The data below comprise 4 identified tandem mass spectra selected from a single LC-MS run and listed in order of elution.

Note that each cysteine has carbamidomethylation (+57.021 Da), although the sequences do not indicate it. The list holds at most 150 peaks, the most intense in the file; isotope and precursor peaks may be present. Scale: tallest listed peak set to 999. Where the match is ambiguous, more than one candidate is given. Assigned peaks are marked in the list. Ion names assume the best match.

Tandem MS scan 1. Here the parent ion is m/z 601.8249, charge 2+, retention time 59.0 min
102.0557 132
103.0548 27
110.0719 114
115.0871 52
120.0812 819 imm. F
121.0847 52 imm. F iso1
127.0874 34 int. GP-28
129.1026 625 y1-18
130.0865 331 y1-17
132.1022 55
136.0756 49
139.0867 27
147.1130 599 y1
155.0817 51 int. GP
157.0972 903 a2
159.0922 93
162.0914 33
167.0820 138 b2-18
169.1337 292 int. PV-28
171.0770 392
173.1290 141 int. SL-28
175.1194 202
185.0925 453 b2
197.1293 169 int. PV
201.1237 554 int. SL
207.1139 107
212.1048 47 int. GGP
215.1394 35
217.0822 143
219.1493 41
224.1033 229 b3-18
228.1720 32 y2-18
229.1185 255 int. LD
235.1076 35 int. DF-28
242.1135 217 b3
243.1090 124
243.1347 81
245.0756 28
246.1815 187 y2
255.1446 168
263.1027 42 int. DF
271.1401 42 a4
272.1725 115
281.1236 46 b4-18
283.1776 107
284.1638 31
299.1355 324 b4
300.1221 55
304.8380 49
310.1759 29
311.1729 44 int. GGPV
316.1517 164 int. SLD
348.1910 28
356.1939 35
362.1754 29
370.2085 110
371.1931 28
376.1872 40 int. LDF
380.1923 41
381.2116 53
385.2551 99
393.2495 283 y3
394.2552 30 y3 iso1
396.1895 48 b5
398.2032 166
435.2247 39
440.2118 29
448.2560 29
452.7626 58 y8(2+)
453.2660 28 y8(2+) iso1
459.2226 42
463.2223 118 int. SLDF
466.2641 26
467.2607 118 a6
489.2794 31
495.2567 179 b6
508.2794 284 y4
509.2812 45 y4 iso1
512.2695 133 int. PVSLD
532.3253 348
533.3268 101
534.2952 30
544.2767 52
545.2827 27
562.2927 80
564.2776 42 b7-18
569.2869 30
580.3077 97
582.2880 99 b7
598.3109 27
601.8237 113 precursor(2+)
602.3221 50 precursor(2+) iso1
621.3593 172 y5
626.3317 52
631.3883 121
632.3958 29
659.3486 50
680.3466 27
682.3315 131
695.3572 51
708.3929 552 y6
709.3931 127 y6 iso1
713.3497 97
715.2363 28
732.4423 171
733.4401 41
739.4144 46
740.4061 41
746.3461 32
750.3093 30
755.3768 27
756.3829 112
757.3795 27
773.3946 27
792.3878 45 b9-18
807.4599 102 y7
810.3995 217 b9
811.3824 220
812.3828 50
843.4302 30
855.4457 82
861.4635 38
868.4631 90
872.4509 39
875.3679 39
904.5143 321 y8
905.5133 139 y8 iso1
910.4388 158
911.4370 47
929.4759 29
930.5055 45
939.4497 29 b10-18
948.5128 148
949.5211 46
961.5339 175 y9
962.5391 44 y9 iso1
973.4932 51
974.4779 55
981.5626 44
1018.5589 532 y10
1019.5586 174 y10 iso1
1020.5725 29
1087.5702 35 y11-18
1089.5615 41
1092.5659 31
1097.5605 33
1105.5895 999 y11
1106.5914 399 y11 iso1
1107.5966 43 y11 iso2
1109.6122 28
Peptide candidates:
* PSGGPVSLDFVK (99%)
PTMs: none
Calculated monoisotopic mass: 1201.6343 Da
Protein's organism: Homo sapiens
Observed mass: 1201.635 Da

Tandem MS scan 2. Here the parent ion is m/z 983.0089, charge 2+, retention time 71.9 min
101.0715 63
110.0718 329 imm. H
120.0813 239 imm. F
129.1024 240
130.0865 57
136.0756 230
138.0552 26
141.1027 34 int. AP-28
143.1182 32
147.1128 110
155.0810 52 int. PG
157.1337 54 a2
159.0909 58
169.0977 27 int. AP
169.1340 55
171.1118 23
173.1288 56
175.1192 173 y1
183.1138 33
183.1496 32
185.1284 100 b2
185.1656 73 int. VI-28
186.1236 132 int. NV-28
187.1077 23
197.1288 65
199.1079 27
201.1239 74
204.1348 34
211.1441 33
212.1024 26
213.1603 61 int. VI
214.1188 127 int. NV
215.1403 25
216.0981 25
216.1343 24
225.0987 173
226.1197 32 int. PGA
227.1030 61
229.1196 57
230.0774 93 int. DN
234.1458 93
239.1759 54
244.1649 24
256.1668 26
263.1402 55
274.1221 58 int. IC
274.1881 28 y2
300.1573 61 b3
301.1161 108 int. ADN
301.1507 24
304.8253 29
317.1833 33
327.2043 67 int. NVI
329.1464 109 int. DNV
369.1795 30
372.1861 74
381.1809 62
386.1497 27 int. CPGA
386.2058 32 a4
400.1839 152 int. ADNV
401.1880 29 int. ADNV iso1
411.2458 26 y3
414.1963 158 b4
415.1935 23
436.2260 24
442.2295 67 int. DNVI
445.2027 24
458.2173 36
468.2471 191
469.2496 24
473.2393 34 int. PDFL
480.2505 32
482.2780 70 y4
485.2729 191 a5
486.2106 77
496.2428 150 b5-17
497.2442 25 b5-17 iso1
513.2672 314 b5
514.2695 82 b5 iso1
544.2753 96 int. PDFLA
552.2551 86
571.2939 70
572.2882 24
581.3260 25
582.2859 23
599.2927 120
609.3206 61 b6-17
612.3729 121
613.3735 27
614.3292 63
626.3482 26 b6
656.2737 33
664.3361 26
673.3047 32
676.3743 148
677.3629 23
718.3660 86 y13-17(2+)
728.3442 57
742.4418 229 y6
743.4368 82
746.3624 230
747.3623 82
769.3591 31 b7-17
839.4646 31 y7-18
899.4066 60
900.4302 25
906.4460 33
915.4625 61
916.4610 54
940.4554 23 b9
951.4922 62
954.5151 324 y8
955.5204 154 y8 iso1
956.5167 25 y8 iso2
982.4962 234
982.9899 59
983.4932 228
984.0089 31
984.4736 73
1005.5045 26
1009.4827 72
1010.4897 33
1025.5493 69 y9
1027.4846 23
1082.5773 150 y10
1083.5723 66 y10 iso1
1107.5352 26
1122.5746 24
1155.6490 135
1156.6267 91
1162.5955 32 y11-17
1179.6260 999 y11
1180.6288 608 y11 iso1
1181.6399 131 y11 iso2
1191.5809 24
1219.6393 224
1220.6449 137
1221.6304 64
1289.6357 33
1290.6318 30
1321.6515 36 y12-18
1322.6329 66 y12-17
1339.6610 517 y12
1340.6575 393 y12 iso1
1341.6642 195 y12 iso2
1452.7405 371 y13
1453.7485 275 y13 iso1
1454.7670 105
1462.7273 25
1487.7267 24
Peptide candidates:
* LADNVICPGAPDFLAHVR (99%)
PTMs: only the fixed ones
Calculated monoisotopic mass: 1963.9938 Da
Protein's organism: Homo sapiens
Observed mass: 1964.003 Da

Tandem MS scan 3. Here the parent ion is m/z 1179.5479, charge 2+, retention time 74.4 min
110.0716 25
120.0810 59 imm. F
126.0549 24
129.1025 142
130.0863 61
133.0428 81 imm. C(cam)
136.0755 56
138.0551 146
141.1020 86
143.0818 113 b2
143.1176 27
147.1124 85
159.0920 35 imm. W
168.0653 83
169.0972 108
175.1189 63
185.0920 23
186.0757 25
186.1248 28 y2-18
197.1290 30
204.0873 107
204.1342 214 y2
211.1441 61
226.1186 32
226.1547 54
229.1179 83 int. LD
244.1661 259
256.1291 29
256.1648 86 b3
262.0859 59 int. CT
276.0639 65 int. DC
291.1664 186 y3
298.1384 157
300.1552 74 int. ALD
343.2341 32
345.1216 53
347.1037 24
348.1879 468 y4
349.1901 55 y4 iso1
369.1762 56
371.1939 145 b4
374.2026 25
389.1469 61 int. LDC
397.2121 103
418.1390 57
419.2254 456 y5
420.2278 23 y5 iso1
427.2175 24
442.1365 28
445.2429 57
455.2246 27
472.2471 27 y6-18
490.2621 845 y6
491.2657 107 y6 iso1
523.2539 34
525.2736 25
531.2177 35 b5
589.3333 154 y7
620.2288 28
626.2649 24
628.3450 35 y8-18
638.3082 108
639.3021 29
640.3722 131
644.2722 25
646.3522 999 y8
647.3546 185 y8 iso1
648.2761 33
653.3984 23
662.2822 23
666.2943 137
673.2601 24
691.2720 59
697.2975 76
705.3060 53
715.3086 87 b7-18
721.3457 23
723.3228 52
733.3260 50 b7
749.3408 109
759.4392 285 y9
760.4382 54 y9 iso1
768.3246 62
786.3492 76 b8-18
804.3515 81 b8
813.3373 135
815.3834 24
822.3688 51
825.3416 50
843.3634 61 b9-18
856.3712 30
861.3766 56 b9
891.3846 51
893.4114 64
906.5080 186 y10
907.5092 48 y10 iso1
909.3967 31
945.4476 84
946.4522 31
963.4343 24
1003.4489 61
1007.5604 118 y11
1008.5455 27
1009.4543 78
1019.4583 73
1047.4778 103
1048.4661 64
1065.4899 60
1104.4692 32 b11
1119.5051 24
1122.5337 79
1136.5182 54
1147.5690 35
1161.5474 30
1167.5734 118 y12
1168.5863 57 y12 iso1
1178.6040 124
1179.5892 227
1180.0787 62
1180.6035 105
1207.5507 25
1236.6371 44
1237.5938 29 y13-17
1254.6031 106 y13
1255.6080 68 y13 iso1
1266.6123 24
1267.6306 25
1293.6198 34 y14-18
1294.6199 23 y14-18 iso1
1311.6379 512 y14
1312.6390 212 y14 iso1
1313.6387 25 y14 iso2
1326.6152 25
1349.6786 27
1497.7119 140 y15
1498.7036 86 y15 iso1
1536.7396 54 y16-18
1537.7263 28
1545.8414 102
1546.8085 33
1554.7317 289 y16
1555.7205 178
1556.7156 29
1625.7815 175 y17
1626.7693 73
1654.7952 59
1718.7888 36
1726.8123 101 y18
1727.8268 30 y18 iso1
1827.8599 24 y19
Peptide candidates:
* AALDCTTAGWGSCTFIGVAAGSKG (99%)
PTMs: only the fixed ones
Calculated monoisotopic mass: 2357.0780 Da
Protein's organism: Homo sapiens
Observed mass: 2357.081 Da

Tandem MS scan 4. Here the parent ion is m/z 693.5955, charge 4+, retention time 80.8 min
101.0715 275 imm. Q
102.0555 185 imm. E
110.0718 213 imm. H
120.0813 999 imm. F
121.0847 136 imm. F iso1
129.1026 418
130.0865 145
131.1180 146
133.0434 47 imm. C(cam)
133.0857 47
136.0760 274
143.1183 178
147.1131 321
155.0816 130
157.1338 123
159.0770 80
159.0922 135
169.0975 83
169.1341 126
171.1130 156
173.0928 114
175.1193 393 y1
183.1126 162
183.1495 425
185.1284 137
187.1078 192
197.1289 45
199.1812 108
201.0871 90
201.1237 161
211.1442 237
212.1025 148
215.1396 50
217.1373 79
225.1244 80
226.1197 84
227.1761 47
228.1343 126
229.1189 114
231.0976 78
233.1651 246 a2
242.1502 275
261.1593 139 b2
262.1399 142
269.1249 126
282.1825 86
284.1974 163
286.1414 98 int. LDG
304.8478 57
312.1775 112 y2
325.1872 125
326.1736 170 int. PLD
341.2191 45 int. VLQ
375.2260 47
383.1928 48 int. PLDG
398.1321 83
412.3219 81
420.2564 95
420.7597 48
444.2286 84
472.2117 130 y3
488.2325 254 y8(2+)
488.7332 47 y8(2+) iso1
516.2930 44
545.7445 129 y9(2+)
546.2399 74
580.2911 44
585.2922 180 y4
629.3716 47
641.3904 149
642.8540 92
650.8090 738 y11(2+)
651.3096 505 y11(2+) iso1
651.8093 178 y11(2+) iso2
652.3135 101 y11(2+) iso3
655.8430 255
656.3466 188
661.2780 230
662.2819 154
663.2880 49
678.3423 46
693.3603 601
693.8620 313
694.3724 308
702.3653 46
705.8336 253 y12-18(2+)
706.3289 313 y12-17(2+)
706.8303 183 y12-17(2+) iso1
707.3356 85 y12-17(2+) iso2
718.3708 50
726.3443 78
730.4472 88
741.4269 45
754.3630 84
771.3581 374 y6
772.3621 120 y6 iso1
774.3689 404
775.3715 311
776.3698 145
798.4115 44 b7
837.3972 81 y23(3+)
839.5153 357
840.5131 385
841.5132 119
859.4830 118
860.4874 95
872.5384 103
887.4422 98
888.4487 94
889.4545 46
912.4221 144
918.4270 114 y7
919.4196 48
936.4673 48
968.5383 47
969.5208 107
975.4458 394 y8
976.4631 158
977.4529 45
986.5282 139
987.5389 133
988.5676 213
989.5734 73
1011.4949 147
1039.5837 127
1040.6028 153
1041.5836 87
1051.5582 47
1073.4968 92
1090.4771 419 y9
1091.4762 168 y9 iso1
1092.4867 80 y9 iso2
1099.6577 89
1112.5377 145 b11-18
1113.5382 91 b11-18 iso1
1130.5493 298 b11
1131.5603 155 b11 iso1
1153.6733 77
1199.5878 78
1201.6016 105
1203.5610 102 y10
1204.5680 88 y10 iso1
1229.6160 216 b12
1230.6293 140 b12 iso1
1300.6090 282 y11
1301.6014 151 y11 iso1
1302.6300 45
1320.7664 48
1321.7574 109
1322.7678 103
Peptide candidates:
* LFLTHGESSTGVLQPLDGFGELCHR picked at isotope +1 (85%)
PTMs: only the fixed ones
Calculated monoisotopic mass: 2769.3544 Da
Protein's organism: Homo sapiens
Observed mass: 2770.353 Da (M+1 peak)

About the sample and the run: In terms of species, the sample is from Homo sapiens. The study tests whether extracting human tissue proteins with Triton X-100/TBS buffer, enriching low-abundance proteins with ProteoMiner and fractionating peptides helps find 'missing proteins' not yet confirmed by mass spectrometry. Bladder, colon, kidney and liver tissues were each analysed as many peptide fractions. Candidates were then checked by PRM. Experimental condition: material: liver tissue; method: LC-MS/MS, Q Exactive HF. Precursors were fragmented using HCD.